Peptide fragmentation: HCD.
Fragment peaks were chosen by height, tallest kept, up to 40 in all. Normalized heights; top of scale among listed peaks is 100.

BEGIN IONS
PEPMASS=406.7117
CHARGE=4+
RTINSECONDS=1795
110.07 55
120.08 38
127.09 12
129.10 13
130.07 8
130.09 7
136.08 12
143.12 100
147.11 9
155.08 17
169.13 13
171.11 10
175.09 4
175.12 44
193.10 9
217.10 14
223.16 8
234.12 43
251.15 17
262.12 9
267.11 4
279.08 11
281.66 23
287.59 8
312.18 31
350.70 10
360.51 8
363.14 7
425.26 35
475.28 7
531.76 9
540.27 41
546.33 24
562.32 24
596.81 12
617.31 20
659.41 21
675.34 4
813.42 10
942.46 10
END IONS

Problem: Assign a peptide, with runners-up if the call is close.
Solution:
  GINFLHENHHIHR - 99%

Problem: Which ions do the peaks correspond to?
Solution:
Imm-H 110.07
Imm-F 120.08
a(2) 143.12
b(2) 171.11
y(1) 175.12
internal-LH-CO 223.16
internal-NF-CO 234.12
internal-LH 251.15
internal-NF 262.12
internal-HE 267.11
y(4)^2 281.66
y(2) 312.18
y(8)^3 360.51
y(3) 425.26
b(9)^2 531.76
y(8)^2 540.27
y(4) 562.32
y(9)^2 596.81
y(6) 813.42
y(7) 942.46

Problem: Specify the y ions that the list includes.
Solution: y1, y2, y3, y4, y6, y7, y8 and y9.